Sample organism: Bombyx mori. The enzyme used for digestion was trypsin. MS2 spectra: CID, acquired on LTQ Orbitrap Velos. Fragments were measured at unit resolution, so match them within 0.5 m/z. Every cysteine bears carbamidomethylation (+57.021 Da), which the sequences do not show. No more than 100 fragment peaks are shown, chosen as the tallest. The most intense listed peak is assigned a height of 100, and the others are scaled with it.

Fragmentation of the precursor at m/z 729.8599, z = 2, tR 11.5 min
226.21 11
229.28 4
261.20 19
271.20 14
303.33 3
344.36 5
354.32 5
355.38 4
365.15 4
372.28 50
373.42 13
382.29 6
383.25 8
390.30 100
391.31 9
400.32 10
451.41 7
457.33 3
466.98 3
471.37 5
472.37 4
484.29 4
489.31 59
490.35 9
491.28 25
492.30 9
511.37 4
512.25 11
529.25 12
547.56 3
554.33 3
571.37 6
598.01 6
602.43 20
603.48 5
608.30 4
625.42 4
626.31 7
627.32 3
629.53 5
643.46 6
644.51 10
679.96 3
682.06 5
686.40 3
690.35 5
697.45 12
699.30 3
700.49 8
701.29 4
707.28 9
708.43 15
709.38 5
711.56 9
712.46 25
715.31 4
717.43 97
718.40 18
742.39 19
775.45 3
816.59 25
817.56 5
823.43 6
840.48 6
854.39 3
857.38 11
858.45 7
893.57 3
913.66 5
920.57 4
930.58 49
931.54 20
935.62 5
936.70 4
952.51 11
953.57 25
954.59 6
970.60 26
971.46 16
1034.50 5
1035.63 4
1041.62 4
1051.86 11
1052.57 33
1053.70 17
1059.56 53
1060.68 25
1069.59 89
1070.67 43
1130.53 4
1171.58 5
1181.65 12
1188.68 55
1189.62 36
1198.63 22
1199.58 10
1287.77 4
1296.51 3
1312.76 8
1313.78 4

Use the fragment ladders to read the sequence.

The neutral mass is 1457.705 Da for the 2+ precursor at m/z 729.8599.

y series, read from the C-terminus, starting from water plus a proton (19.018):
y2 261.20: +242.18 = a gap that may be E + L/I, or K/Q + N (this step gives no order)
y3 390.30: +129.10 = E
y4 489.31: +99.01 = V
y5 602.43: +113.12 = L/I
y6 717.43: +115.00 = D
y7 816.59: +99.16 = V
y8 930.58: +113.99 = N
y9 1059.56: +128.98 = E
y10 1188.68: +129.12 = E
y11 1287.77: +99.09 = V
Last y ion to whole peptide (MH+): 170.94 = a gap that may be G + N (this step gives no order)

b series, N-terminal residue first, counted from a proton (1.007):
b 271.20: +270.19 = a gap that may be N + R (this step gives no order)
b 400.32: +129.12 = E
b 529.25: +128.93 = E
b 643.46: +114.21 = N
b 742.39: +98.93 = V
b 857.38: +114.99 = D
b 970.60: +113.22 = L/I
b 1069.59: +98.99 = V
b 1198.63: +129.04 = E
b 1312.76: +114.13 = N
Final b -> MH+ less water: 127.94 = K/Q

What the steps support is [gap 170.94]VEENVDLVEN(K/Q); they leave the rest open. Read L as L or I.

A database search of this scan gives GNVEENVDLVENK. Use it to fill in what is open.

170.94 Da is GN, whose residues add up to 171.064.
The peptide's calculated mass is 1457.700 Da.

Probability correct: 99%
Peak annotations:
* 261.20 = y2 +NK
* 390.30 = y3 +E
* 489.31 = y4 +V
* 602.43 = y5 +L
* 717.43 = y6 +D
* 816.59 = y7 +V
* 930.58 = y8 +N
* 1059.56 = y9 +E
* 1188.68 = y10 +E
* 1287.77 = y11 +V
* 644.51 = y11++
* 271.20 = b3 +GNV
* 400.32 = b4 +E
* 529.25 = b5 +E
* 643.46 = b6 +N
* 742.39 = b7 +V
* 857.38 = b8 +D
* 970.60 = b9 +L
* 1069.59 = b10 +V
* 1198.63 = b11 +E
* 1312.76 = b12 +N
* 471.37 = y4-H2O
* 700.49 = y6-NH3
* 1171.58 = y10-NH3
* 382.29 = b4-H2O
* 383.25 = b4-NH3
* 511.37 = b5-H2O
* 512.25 = b5-NH3
* 625.42 = b6-H2O
* 626.31 = b6-NH3
* 840.48 = b8-NH3
* 952.51 = b9-H2O
* 953.57 = b9-NH3
* 1052.57 = b10-NH3
* 1181.65 = b11-NH3
* 372.28 = a4 or y3-H2O
* 391.31 = y3 iso1
* 490.35 = y4 iso1
* 603.48 = y5 iso1
* 627.32 = b6-NH3 iso1
* 718.40 = y6 iso1
* 817.56 = y7 iso1
* 858.45 = b8 iso1
* 931.54 = y8 iso1
* 954.59 = b9-NH3 iso1
* 971.46 = b9 iso1
* 1053.70 = b10-NH3 iso1
* 1060.68 = y9 iso1
* 1070.67 = b10 iso1
* 1189.62 = y10 iso1
* 1199.58 = b11 iso1
* 1313.78 = b12 iso1